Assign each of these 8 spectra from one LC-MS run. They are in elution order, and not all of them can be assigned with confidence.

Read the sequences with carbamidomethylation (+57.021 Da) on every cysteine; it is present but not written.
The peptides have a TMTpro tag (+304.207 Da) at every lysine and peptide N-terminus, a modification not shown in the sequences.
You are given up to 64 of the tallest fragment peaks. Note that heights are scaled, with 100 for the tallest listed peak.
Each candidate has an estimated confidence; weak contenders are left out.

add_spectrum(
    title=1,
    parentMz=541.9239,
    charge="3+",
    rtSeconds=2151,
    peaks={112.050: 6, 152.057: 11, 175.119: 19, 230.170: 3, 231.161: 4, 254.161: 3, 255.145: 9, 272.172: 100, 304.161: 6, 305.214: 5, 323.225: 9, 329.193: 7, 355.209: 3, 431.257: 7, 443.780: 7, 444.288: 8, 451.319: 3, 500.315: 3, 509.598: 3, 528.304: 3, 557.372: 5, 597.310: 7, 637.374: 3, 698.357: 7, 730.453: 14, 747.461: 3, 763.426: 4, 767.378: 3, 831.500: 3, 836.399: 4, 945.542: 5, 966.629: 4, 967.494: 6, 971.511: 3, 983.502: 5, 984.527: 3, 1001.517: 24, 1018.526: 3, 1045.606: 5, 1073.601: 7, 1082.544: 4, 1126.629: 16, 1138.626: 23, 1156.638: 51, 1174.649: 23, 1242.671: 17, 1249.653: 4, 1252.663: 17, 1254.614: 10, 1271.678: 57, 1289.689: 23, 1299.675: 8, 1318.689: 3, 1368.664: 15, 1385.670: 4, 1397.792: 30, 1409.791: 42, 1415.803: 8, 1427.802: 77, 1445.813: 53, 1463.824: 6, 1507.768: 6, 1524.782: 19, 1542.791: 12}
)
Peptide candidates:
1) RLSS(+79.97)TGGQT(+79.97)PR 70%
2) RLS(+79.97)STGGQT(+79.97)PR 25%
These differ only in where the modification sits.
Measured neutral mass: 1622.750 Da
Identified fragments (top candidate):
ion	m/z
y1	175.119
y2	272.172
b1(2+)	231.161
y2-H2O	254.161
y2-NH3	255.145
y3-H3PO4	355.209
y6-H3PO4	597.310
y7-H3PO4	698.357
b2-NH3	557.372
b4-H3PO4	730.453
b5-H3PO4	831.500
b7-H3PO4	945.542
b8-H3PO4	1073.601
b9-H3PO4	1254.614
intact tag	305.214

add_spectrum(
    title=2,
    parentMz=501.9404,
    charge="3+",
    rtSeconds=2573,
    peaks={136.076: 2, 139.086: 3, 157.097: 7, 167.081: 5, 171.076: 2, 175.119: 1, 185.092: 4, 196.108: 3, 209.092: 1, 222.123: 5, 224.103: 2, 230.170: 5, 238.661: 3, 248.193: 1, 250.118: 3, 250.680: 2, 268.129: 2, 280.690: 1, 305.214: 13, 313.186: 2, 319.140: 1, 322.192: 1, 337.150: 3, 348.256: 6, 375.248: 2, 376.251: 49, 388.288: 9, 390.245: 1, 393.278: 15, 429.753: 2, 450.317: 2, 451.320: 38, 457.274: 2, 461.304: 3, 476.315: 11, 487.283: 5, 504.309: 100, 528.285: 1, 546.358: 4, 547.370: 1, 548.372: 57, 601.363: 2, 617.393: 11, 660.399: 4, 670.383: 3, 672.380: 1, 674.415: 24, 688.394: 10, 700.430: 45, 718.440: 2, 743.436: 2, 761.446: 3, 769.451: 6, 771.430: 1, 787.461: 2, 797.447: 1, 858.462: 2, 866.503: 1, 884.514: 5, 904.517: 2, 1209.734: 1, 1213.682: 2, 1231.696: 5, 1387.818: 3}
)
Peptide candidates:
1) AQPSTS(+79.97)PK 90%
2) AQPST(+79.97)SPK 5%
These differ only in where the modification sits.
Mods: phosphorylation on S6 | Bonds covered: 6 of 7 | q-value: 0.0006 | Measured neutral mass: 1502.799 Da | Order taken from the database: T5-S6
Identified fragments (top candidate):
ion	m/z
y1	451.320
y2	548.372
b1	376.251
b2	504.309
b3	601.363
b4	688.394
y3-H3PO4	617.393
y4-H3PO4	718.440
b2-NH3	487.283
b4-H2O	670.383
b5-H2O	771.430
b6-H3PO4	858.462
a1	348.256
a2	476.315
a4	660.399
internal PS-CO	157.097
internal PS-H2O	167.081
internal PS	185.092
intact tag	305.214

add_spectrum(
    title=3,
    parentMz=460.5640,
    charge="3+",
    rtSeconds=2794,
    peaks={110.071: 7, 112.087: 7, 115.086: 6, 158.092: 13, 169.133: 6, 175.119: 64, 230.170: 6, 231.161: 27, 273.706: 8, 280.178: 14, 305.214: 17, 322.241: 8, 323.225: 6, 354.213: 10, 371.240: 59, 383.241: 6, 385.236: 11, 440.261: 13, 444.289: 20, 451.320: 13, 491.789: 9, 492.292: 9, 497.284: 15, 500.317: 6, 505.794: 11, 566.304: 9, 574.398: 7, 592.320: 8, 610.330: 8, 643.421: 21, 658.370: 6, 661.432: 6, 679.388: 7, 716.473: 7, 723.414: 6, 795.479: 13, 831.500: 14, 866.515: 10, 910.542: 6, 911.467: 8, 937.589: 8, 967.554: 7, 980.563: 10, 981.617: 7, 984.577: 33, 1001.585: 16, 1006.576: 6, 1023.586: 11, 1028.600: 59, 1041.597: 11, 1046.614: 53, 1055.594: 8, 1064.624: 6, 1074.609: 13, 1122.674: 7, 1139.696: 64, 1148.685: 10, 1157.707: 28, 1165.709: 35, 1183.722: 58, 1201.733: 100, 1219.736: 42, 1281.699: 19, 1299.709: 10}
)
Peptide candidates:
1) RLST(+79.97)S(+79.97)PVR 85%
2) RLS(+79.97)TS(+79.97)PVR 15%
These differ only in where the modification sits.
Mods: phosphorylation on T4 and phosphorylation on S5 | Bonds covered: 5 of 7 | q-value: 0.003 | Measured neutral mass: 1378.670 Da | Order taken from the database: T4-S5, P6-V7
Identified fragments (top candidate):
ion	m/z
y1	175.119
y3	371.240
b1(2+)	231.161
b2	574.398
b3	661.432
y1-NH3	158.092
y3-NH3	354.213
y4-H3PO4	440.261
b3-H2O	643.421
b5-H3PO4	911.467
imm(R-NH3)	112.087
intact tag	305.214

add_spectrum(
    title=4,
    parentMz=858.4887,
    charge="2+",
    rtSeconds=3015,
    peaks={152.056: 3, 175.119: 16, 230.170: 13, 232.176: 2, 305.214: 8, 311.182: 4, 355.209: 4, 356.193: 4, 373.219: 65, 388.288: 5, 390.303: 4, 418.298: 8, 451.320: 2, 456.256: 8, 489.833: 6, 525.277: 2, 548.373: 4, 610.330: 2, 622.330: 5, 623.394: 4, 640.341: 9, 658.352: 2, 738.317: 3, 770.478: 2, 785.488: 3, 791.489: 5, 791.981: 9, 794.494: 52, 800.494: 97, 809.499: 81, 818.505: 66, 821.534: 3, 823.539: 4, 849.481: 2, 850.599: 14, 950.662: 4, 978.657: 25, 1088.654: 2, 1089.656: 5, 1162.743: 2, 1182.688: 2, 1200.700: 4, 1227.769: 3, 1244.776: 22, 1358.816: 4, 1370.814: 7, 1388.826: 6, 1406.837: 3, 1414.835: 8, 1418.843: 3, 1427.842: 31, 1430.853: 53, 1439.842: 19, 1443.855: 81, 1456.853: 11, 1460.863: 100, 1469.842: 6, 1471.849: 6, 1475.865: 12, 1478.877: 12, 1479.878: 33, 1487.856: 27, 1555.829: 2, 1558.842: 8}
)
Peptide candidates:
1) LKQPST(+79.97)PTR 99%
Mods: phosphorylation on T6 | Bonds covered: 6 of 8 | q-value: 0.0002 | Measured neutral mass: 1714.963 Da | Order taken from the database: P4-S5, P7-T8
Identified fragments:
ion	m/z
y1	175.119
y3	373.219
y6	738.317
b1	418.298
b2	850.599
b3	978.657
b5	1162.743
y3-H2O	355.209
y3-NH3	356.193
y4-H3PO4	456.256
y6-H3PO4	640.341
y8-H3PO4	1200.700
b6-H3PO4(2+)	623.394
a1	390.303
a3	950.662
prec-H3PO4(2+)	809.499
prec-H2O(2+)	849.481
intact tag	305.214

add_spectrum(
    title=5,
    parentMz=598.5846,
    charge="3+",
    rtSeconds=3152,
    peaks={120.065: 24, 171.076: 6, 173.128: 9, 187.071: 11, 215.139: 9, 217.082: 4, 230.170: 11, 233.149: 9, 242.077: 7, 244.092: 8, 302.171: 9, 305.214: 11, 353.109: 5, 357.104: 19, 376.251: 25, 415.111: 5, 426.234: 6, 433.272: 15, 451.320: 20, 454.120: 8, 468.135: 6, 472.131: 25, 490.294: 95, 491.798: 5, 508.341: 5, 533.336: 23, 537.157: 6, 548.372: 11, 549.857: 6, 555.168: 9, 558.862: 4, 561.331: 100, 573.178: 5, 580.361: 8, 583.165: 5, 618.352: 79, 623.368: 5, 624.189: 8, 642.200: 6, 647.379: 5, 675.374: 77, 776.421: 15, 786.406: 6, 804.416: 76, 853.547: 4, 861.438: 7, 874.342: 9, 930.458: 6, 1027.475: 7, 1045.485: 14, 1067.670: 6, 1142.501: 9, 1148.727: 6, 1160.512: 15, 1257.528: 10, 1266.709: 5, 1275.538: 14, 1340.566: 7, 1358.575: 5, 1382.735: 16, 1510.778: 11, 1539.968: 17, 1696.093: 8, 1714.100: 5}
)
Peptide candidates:
1) AGGAGGEGS(+79.97)DDDTSLT 95%
Mods: phosphorylation on S9 | Bonds covered: 10 of 15 | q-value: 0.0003 | Measured neutral mass: 1792.732 Da | Order taken from the database: S9-S14
Identified fragments:
ion	m/z
y1	120.065
y2	233.149
b1	376.251
b2	433.272
b3	490.294
b4	561.331
b5	618.352
b6	675.374
b7	804.416
b8	861.438
y2-H2O	215.139
y3-H2O	302.171
b7-H2O	786.406
b9-H3PO4	930.458
b10-H3PO4	1045.485
b11-H3PO4	1160.512
b12-H3PO4	1275.538
a4	533.336
a6	647.379
a7	776.421
internal GE	187.071
internal DT	217.082
internal GGE	244.092
intact tag	305.214

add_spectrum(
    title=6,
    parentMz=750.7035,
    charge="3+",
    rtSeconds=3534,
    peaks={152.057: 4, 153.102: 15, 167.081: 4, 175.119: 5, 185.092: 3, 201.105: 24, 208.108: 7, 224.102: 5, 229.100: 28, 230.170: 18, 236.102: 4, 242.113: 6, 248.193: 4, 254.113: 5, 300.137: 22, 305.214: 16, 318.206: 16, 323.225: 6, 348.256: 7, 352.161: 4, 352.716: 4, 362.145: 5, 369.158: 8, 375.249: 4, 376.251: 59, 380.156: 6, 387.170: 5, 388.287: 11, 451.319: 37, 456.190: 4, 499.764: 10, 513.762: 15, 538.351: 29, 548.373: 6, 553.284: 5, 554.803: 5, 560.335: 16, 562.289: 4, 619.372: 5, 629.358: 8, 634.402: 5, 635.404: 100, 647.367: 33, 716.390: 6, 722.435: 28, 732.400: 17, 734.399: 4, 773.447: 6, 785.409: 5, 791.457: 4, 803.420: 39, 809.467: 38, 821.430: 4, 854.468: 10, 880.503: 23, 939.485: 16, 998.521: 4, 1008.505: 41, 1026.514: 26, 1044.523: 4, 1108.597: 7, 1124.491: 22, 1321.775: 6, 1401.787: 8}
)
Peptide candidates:
1) APSSSS(+79.97)PGSPMASSPSK 70%
2) APSSSSPGS(+79.97)PMASSPSK 25%
These differ only in where the modification sits.
Measured neutral mass: 2249.089 Da
Identified fragments (top candidate):
ion	m/z
y1	451.319
y2	538.351
y3	635.404
y3(2+)	318.206
y4	722.435
y5	809.467
y6	880.503
y8	1108.597
y8(2+)	554.803
b1	376.251
b3	560.335
b4	647.367
b5	734.399
y4-H2O(2+)	352.716
y5-H2O	791.457
b4-H2O	629.358
b5-H2O	716.390
b6-H3PO4	803.420
b9-H3PO4	1044.523
b9-H2O	1124.491
a1	348.256
a4	619.372
internal PS-H2O	167.081
internal PS	185.092
internal PM-CO	201.105
internal PGS-H2O	224.102
internal PM	229.100
internal PGS	242.113
internal PMA	300.137
internal SPMA	387.170
intact tag	305.214

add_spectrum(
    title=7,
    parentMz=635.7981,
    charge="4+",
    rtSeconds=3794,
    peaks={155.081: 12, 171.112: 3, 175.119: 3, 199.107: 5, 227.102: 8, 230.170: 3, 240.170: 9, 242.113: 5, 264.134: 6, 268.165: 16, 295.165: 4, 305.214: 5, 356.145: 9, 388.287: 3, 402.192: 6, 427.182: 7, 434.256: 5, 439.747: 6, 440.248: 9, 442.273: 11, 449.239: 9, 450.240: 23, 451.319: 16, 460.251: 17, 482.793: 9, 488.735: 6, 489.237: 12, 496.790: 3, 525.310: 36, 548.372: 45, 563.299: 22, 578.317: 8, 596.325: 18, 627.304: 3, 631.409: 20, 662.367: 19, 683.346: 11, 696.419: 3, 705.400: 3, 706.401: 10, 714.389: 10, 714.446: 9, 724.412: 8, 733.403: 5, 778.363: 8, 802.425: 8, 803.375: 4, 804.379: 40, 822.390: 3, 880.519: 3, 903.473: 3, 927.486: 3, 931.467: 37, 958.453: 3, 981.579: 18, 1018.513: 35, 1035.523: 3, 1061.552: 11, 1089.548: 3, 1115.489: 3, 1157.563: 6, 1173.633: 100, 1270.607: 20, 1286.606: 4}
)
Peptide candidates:
1) EEVAS(+79.97)EPEEAASPTT(+79.97)PK 70%
2) EEVASEPEEAAS(+79.97)PTT(+79.97)PK 25%
These differ only in where the modification sits.
Measured neutral mass: 2539.163 Da
Identified fragments (top candidate):
ion	m/z
y1	451.319
y2	548.372
y5	927.486
b1	434.256
b2	563.299
b3	662.367
b4	733.403
y3-H3PO4	631.409
b5-H3PO4	802.425
b6-H3PO4	931.467
b8-H3PO4	1157.563
b9-H3PO4	1286.606
internal EPE	356.145
internal PEEA	427.182
intact tag	305.214

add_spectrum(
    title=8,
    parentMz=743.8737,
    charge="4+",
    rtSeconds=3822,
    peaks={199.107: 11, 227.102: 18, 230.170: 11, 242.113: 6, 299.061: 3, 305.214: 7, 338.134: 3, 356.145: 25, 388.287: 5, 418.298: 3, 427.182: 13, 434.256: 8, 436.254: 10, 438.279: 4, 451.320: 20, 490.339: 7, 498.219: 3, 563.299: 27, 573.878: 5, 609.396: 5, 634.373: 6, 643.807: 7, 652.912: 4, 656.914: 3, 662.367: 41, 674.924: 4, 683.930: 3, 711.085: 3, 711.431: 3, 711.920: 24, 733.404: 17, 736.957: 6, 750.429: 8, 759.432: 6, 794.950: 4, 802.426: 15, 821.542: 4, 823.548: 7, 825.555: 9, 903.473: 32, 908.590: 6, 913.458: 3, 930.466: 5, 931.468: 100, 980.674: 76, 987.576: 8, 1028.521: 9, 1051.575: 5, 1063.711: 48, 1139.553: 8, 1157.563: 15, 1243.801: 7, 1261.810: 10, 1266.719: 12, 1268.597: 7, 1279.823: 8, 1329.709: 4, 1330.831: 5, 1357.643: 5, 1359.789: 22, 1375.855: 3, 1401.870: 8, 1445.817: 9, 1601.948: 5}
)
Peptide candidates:
1) EEVAS(+79.97)EPEEAASPTT(+79.97)PKK 60%
2) EEVAS(+79.97)EPEEAAS(+79.97)PTTPKK 35%
These differ only in where the modification sits.
Measured neutral mass: 2971.466 Da
Identified fragments (top candidate):
ion	m/z
y1	451.320
y3	980.674
y6	1359.789
y8(2+)	759.432
y9(2+)	794.950
b1	434.256
b2	563.299
b3	662.367
b4	733.404
y4-H3PO4	1063.711
y6-H3PO4	1261.810
y7-H3PO4(2+)	674.924
y8-H2O(2+)	750.429
b5-H3PO4	802.426
b6-H3PO4	931.468
b7-H3PO4	1028.521
b8-H3PO4	1157.563
b10-H3PO4	1357.643
a3	634.373
internal PT	199.107
internal EP	227.102
internal EPE-H2O	338.134
internal EPE	356.145
internal PEEA	427.182
internal PEEAA	498.219
intact tag	305.214

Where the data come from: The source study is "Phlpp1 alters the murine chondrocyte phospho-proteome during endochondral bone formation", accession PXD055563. Taxon: Mus musculus. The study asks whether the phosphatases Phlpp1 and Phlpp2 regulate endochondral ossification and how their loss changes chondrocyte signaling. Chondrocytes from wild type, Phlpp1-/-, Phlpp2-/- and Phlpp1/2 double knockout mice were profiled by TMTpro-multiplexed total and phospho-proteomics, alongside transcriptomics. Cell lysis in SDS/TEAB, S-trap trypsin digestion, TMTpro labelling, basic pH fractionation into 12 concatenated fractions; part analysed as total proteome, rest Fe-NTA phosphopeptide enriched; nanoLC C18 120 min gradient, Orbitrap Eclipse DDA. Sample details: material: chondrocytes; extract: phosphopeptide enriched (Fe-NTA); fraction: 11. The proteins were cleaved with trypsin.